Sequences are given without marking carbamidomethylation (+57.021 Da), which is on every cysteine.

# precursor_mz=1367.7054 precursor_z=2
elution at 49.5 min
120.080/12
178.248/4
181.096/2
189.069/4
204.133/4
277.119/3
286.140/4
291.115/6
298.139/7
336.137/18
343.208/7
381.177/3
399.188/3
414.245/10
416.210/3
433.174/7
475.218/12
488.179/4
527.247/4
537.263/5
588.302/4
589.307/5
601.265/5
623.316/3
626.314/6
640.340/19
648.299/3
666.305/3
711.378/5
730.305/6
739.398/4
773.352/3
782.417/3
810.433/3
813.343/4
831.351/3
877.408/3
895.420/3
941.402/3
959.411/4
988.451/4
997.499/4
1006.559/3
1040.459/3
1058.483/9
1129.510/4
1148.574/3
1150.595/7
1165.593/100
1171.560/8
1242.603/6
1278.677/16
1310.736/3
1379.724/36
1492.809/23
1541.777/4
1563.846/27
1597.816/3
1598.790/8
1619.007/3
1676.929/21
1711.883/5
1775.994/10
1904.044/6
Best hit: IGDM(ox)PAETQVLALTIPANTAAPEAPAR (confident)
Modifications: oxidation on M4
Bonds covered: 18 of 26
Neutral mass: 2733.396 Da
Annotation:
b3: 286.140
internal PAE: 298.139
y3: 343.208
internal PAET: 399.188
y4: 414.245
b4: 433.174
internal PAETQ: 527.247
b6-CH4SO: 537.263
b6: 601.265
y6-NH3: 623.316
internal PAETQV: 626.314
y6: 640.340
b7-CH4SO: 666.305
y7: 711.378
b7: 730.305
y8: 782.417
b8-H2O: 813.343
b8: 831.351
b9-H2O: 941.402
b9: 959.411
y10: 997.499
b10: 1058.483
y12-NH3: 1148.574
y12: 1165.593
b11: 1171.560
b12: 1242.603
y13: 1278.677
y14: 1379.724
y15: 1492.809
y16: 1563.846
y17: 1676.929
y18: 1775.994
y19: 1904.044

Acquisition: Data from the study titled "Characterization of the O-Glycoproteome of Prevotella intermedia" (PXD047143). This one is from Prevotella intermedia ATCC 25611 = DSM 20706. Conditions of this sample: strain: ATCC 25611. enzyme=trypsin. Recorded on Orbitrap Fusion Lumos.